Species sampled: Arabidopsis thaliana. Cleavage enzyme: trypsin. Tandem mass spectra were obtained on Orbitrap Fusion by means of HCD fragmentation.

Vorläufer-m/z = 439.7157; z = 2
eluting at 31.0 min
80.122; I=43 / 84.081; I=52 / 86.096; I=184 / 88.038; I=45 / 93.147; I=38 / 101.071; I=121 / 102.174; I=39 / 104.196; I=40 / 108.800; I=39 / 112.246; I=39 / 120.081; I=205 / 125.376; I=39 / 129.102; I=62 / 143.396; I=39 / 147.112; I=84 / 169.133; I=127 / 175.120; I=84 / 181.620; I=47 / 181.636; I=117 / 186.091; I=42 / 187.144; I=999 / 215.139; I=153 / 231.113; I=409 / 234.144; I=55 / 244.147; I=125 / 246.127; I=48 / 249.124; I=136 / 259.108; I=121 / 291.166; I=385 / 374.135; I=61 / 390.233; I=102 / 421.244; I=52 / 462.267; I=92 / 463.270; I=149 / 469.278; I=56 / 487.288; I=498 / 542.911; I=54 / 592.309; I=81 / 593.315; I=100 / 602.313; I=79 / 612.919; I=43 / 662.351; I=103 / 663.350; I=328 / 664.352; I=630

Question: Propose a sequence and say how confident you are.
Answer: EFDPVGSK
How sure: secure, 99%

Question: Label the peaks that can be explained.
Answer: y1 147.112, y2 234.144, y3 291.166, y4 390.233, y5 487.288, y5^2+ 244.147, y6 602.313, y1-H2O 129.102, y5-H2O 469.278, b2-H2O 259.108, b3-H2O 374.135, a2 249.124, immonium K-NH3 84.081, immonium D 88.038, immonium F 120.081